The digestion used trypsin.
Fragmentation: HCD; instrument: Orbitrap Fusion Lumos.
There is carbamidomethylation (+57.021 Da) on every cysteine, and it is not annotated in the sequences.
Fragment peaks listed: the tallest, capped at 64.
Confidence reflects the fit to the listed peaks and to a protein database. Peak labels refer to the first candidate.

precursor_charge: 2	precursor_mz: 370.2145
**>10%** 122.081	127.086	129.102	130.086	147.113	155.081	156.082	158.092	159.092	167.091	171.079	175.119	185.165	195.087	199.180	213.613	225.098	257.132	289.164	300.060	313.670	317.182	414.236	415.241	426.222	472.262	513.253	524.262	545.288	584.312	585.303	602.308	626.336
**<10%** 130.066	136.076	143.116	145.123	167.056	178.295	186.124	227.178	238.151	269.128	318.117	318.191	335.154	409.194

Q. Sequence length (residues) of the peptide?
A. 7 amino acid residues.

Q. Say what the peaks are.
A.
ion	m/z
y1 +R	175.119
y3 +GG	289.164
y4 +H	426.222
y4++	213.613
y5 +S	513.253
y5++	257.132
y6 +L	626.336
y6++	313.670
b2 +LL	227.178
y1-NH3	158.092
y4-NH3	409.194
a2	199.180

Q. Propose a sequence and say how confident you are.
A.
* LLSHGGR [0.95]

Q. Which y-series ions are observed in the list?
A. y1, y3, y4, y5 and y6.

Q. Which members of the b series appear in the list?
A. b2.